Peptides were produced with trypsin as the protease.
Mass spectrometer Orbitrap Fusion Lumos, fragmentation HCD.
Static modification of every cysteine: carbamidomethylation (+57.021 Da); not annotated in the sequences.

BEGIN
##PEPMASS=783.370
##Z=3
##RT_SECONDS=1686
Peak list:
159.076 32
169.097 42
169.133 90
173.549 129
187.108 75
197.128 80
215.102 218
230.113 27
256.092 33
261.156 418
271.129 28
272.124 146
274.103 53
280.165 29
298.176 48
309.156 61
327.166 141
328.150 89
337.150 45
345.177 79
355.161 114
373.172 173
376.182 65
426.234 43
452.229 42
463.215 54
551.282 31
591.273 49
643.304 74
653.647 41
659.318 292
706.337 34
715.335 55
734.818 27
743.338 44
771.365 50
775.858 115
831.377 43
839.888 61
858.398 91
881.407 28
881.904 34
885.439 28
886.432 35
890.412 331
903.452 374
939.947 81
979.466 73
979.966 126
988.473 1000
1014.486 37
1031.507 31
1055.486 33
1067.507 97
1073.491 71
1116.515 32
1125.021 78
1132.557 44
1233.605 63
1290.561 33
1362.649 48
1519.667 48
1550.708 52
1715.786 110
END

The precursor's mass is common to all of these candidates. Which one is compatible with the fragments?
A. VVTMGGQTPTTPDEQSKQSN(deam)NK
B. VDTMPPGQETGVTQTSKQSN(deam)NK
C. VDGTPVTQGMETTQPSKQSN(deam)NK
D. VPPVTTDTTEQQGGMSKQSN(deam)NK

The answer is C.

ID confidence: 0.90
Close rivals: VDGTPVTQGMETTQPSKQSNN(deam)K, 0.05
Assignments (best match):
int. GT	159.076
int. PV-CO	169.133
a2	187.108
int. PV	197.128
b2	215.102
int. TQ	230.113
int. DGT-H2O	256.092
y2	261.156
b3	272.124
int. DGT	274.103
int. TPV-H2O	280.165
int. TPV	298.176
int. TQP-H2O	309.156
int. TQP	327.166
a4	345.177
b4-H2O	355.161
b4	373.172
y3	376.182
int. PVTQ	426.234
y8^2	452.229
y4	463.215
b6-H2O	551.282
y5	591.273
int. PSKQSN(deam)	643.304
y14^2	775.858
y15-NH3^2	831.377
y15^2	839.888
y16-H2O^2	881.407
y16-NH3^2	881.904
y8-H2O	885.439
y8-NH3	886.432
y16^2	890.412
y8	903.452
y17^2	939.947
y18-H2O^2	979.466
y18-NH3^2	979.966
y18^2	988.473
y9-NH3	1014.486
y9	1031.507
y20^2	1067.507
y21-NH3^2	1116.515
y21^2	1125.021
y10	1132.557
y11	1233.605
y12	1362.649
y14	1550.708